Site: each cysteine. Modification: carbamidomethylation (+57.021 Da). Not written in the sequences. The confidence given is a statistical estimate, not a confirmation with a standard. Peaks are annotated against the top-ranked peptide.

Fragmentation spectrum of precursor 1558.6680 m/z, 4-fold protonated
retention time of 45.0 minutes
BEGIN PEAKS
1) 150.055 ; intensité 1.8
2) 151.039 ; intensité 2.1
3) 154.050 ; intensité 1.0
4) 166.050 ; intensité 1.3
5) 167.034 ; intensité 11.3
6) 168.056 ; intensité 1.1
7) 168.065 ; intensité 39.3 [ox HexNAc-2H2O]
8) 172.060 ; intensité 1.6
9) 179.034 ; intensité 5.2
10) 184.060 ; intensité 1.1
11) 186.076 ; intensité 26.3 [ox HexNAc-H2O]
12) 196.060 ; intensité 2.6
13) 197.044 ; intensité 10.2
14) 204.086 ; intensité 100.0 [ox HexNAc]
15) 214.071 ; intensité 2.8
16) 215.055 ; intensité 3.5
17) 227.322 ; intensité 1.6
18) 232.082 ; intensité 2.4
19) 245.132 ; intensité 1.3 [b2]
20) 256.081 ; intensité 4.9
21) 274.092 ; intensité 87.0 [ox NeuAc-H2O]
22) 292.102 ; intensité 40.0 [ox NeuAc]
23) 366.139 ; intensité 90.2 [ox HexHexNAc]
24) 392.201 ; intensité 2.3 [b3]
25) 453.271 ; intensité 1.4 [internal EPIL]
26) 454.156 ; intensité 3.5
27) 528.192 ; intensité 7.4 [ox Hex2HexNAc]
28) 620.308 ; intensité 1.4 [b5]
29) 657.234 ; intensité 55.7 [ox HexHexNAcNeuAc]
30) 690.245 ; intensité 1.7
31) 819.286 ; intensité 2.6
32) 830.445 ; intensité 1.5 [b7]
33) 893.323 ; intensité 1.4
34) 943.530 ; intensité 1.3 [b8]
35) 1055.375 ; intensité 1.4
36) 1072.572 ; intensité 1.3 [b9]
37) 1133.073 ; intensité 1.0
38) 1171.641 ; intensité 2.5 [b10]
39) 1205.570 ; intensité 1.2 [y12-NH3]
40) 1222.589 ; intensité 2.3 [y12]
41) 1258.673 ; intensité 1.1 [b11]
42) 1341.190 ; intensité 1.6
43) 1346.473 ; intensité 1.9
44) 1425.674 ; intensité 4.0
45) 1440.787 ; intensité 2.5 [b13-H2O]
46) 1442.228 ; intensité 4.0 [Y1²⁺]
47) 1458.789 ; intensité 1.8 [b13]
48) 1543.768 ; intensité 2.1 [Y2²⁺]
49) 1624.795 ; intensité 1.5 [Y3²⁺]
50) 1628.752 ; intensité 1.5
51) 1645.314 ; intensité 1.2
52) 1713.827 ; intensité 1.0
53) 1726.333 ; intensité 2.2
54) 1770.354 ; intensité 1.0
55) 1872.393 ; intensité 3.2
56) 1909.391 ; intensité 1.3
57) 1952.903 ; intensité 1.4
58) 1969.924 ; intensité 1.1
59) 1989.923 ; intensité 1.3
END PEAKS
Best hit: MLFVEPILEVSSLPTTN(HexNAc6Hex9NeuAc3)STTNSATK picked at isotope +1 (90%)
Intensity explained: 84% | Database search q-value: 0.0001 | Measured neutral mass: 6230.643 Da (M+1 peak)

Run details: Recorded for this sample: material: plasma. The enzyme used for digestion was trypsin. For these spectra the fragmentation method was HCD.